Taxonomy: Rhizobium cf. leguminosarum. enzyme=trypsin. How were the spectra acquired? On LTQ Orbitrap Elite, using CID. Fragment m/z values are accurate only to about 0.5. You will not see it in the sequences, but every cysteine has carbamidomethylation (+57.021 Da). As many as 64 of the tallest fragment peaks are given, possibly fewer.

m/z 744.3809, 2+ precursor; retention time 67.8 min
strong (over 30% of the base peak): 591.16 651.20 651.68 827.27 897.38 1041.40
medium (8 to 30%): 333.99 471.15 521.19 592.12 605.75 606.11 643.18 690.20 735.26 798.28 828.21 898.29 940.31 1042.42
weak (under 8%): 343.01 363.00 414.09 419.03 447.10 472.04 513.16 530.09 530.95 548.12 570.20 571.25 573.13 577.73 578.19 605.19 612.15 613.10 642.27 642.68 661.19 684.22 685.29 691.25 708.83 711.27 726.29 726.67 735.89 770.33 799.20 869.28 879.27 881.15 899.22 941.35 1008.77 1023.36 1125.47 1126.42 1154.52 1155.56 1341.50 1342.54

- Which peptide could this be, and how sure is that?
  #1 ADFITLHVPMTDK 99%

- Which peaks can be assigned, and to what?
  b3 = 333.99 | y3 = 363.00 | y7 2+ = 414.09 | a4 = 419.03 | b4 = 447.10 | y8 2+ = 471.15 | y9 2+ = 521.19 | b5-H2O = 530.09 | b5-H2O 13C = 530.95 | b5 = 548.12 | y5-H2O = 573.13 | y10 2+ = 577.73 | y5 = 591.16 | y5 13C = 592.12 | b6-H2O = 643.18 | y11 2+ = 651.20 | b6 = 661.19 | y6 = 690.20 | y6 13C = 691.25 | y12 2+ = 708.83 | p-H2O 2+ = 735.26 | a7 = 770.33 | b7 = 798.28 | b7 13C = 799.20 | y7 = 827.27 | y7 13C = 828.21 | b8-H2O = 879.27 | b8 = 897.38 | b8 13C = 898.29 | y8 = 940.31 | y8 13C = 941.35 | y9-H2O = 1023.36 | y9 = 1041.40 | y9 13C = 1042.42 | b10 = 1125.47 | b10 13C = 1126.42 | y10 = 1154.52 | b12 = 1341.50 | b12 13C = 1342.54

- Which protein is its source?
  D-3-phosphoglycerate dehydrogenase (A4A59_34450, A0A154I836, Rhizobium leguminosarum), residues 198 to 210; the same sequence is also encoded elsewhere (other genes: 12).